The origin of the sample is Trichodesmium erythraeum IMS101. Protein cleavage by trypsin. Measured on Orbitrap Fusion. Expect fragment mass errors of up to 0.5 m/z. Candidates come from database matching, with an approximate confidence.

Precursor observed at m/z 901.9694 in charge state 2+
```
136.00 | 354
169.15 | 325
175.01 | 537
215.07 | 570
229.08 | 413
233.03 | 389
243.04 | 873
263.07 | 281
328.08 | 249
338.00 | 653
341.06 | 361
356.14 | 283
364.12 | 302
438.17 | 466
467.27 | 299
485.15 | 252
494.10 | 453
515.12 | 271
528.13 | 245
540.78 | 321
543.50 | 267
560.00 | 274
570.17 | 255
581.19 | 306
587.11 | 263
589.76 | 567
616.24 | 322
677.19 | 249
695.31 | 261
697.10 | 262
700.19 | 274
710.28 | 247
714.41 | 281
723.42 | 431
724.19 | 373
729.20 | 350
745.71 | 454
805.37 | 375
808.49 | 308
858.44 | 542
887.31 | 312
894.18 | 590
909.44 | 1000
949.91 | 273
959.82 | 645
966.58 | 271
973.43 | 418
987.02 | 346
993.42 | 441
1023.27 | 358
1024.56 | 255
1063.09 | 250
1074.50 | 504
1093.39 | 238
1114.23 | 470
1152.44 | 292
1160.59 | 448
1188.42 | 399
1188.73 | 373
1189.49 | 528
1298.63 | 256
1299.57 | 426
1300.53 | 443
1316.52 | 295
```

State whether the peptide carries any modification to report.
No, none.

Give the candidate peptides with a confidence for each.
ELLMQNTDELTNLLR (prob. 0.99)

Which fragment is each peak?
| m/z | ion |
|---|---|
| 175.01 | y1 |
| 215.07 | a2 |
| 243.04 | b2 |
| 328.08 | a3 |
| 356.14 | b3 |
| 515.12 | y4 |
| 616.24 | y5 |
| 729.20 | b6 |
| 858.44 | y7 |
| 973.43 | y8 |
| 1074.50 | y9 |
| 1188.42 | y10 |
| 1298.63 | y11-H2O |
| 1316.52 | y11 |

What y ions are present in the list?
y1, y4, y5, y7, y8, y9, y10 and y11.

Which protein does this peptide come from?
magnesium chelatase (Tery_0866, Q117Q2), residues 818 to 832.